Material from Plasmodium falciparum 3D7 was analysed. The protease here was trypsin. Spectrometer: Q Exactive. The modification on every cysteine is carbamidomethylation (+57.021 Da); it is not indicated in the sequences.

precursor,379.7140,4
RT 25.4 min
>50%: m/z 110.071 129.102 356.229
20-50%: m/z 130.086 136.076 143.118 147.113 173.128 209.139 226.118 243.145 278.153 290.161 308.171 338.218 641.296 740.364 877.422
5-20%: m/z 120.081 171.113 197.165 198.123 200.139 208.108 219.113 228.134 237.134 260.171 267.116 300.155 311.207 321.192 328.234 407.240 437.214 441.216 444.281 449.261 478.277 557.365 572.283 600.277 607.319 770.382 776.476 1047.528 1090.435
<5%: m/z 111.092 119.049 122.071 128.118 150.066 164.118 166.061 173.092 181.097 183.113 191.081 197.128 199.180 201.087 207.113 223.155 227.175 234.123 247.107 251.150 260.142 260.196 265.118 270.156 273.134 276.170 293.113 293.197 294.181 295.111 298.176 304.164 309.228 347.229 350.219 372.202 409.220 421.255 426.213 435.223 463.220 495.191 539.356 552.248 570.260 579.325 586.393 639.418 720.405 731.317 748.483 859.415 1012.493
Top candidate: KNILGIHVAEYMK, 0.99
Elemental formula: C69H114N18O18S
Monoisotopic mass: 1514.8279 Da
Precursor mass error: -0.7 ppm
Matched intensity: 76%
Backbone bonds with an ion: 10 of 12
Protein: 60S ribosomal protein L5, putative (PF3D7_1424100, Q8ILL3)
Ion assignments:
ion	m/z
y(1)	147.113
y(2)	278.153
y(3)	441.216
y(4)	570.260
y(5)	641.296
y(6)	740.364
y(7)	877.422
y(9)	1047.528
b(2)	243.145
b(3)	356.229
b(6)	639.418
b(7)	776.476
y(1)-18	129.102
y(1)-17	130.086
y(2)-18	260.142
y(4)-18	552.248
y(7)-18	859.415
b(2)-17	226.118
b(3)-18	338.218
b(6)-18(2+)	311.207
a(3)	328.234
a(7)	748.483
LG-28 internal	143.118
LG internal	171.113
AE-28 internal	173.092
IL-28 internal	199.180
NI-28 internal	200.139
AE internal	201.087
HV-28 internal	209.139
IH-28 internal	223.155
IL internal	227.175
NI internal	228.134
HV internal	237.134
IH internal	251.150
EY-28 internal	265.118
YM-28 internal	267.116
EY internal	293.113
YM internal	295.111
VAE internal	300.155
GIH internal	308.171
IHV internal	350.219
GIHV internal	407.240
LGIH internal	421.255
HVAE internal	437.214
VAEY internal	463.220
AEYM internal	495.191
imm. H	110.071
imm. Y	136.076